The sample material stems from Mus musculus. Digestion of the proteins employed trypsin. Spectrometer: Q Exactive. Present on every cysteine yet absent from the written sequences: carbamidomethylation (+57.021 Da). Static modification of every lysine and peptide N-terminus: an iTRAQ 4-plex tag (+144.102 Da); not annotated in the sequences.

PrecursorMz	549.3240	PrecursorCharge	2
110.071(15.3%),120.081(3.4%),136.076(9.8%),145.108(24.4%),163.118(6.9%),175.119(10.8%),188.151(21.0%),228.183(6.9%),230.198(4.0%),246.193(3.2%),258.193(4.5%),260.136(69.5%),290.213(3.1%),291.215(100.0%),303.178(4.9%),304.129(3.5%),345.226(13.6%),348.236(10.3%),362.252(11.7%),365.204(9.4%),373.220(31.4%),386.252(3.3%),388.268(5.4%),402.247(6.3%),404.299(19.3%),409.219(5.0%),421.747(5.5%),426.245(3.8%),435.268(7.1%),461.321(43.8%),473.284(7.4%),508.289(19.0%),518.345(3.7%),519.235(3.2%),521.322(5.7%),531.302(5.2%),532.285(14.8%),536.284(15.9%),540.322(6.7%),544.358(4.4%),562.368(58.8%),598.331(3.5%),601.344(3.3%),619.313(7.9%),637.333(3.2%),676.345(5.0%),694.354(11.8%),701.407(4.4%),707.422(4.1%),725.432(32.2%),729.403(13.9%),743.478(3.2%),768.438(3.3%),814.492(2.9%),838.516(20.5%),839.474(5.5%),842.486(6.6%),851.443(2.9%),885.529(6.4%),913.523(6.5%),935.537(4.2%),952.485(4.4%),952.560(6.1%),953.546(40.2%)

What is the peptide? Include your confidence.
DLYTGIK
Match confidence: 98%

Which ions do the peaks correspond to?
291.215 (y1 +K), 404.299 (y2 +I), 461.321 (y3 +G), 562.368 (y4 +T), 725.432 (y5 +Y), 838.516 (y6 +L), 260.136 (b1 +D), 373.220 (b2 +L), 536.284 (b3 +Y), 637.333 (b4 +T), 694.354 (b5 +G), 544.358 (y4-18), 707.422 (y5-18), 676.345 (b5-18), 345.226 (a2), 508.289 (a3), 540.322 (prec-18^2+), 136.076 (imm(Y)), 145.108 (whole tag)

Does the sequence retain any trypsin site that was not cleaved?
None were missed.

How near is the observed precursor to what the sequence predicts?
Theoretical m/z 549.3259; mass error -3.4 ppm.

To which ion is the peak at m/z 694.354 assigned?
It is b5 at m/z 694.354: the first 5 residues (DLYTG), charge 1+.